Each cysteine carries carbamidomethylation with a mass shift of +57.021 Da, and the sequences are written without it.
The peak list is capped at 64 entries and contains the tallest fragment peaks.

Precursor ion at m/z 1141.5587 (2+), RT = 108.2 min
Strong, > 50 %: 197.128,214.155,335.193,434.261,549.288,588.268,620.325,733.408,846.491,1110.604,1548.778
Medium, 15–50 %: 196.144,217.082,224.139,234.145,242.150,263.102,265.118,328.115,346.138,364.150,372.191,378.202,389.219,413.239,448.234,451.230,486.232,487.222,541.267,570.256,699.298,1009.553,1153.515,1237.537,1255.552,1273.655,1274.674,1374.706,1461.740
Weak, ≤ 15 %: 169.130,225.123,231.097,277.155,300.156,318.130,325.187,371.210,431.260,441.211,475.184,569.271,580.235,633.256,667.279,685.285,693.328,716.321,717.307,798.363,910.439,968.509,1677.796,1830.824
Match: QLFDTESSTYTYLLADVTSK
Reliability: 99%
Lower-ranked matches: none found
Molecular formula: C102H156N22O37 | Theoretical neutral mass: 2281.1002 Da | Mass error: +1.2 ppm | Share of listed intensity explained: 76% | Bond coverage: 15 of 19 | Neutral mass: 2281.103 Da | Residues the ladder does not order: Q1-L2, D4-E6, S19-K20
Annotated peaks: 214.155 a2, 217.082 internal-DT, 224.139 b2-H2O, 225.123 b2-NH3, 231.097 internal-TE, 234.145 y2, 242.150 b2, 263.102 internal-FD, 265.118 internal-TY, 277.155 internal-YL, 300.156 internal-LAD, 318.130 internal-TES, 335.193 y3, 346.138 internal-FDT-H2O, 364.150 internal-FDT, 371.210 b3-H2O, 372.191 b3-NH3, 378.202 internal-TYL, 389.219 b3, 413.239 internal-LLAD, 434.261 y4, 486.232 b4-H2O, 487.222 b4-NH3, 541.267 internal-YTYL, 549.288 y5, 588.268 b5-NH3, 620.325 y6, 716.321 b6-H2O, 717.307 b6-NH3, 733.408 y7, 846.491 y8, 1009.553 y9, 1110.604 y10, 1255.552 b11-H2O, 1273.655 y11, 1374.706 y12, 1461.740 y13, 1548.778 y14

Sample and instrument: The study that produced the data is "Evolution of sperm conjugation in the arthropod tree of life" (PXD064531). The study traces how sperm conjugation evolved across arthropods and uses comparative proteomics of spermatostyles (sperm conjugate structures) from true bugs to test for molecular convergence with beetles. Spermatostyles pooled from several males were prepared in two replicate samples per species, each split into four gel slices. Recorded for this sample: organism: Cuerna striata; material: spermatostyles (pooled from several males); extract: SDS-PAGE gel slice, in-gel tryptic digest; fraction: gel slice 2. Enzymatic digestion was performed using trypsin. Instrument for these spectra: Orbitrap Fusion Lumos.